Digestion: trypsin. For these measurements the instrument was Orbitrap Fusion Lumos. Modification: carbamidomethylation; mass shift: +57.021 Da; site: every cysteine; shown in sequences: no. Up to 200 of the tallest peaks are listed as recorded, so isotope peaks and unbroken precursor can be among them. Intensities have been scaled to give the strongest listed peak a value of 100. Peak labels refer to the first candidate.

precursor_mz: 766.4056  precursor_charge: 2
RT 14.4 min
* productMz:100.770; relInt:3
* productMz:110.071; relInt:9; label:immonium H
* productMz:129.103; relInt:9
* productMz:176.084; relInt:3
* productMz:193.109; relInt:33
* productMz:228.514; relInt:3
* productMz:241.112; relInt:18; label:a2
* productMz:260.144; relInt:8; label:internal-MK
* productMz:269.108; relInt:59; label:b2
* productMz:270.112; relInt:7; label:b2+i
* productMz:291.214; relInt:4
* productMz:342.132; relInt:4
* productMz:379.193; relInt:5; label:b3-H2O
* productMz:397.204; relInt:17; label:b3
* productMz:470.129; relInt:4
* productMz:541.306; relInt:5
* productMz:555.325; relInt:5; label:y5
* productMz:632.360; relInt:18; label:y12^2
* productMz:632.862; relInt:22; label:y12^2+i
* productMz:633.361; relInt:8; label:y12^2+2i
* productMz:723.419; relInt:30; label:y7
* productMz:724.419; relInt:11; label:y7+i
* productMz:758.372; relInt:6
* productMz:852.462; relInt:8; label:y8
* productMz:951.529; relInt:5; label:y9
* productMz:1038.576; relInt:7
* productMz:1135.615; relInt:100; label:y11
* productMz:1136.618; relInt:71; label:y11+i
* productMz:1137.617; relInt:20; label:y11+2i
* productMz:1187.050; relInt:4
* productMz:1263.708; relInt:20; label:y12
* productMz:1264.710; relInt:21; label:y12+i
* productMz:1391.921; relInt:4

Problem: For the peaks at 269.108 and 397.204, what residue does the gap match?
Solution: With a residue mass of 128.095, lysine (K) matches the gap of 128.096.

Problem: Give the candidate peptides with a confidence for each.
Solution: HMKPSVEPAPPVSR
Conf.: secure

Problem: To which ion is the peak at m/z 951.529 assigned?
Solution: The peak at m/z 951.529 comes from y9, that is, the last 9 residues (VEPAPPVSR), charge 1+.

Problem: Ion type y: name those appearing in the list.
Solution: y5, y7, y8, y9, y11 and y12.

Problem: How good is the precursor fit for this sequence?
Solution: Computed m/z 766.4061, giving -0.7 ppm error.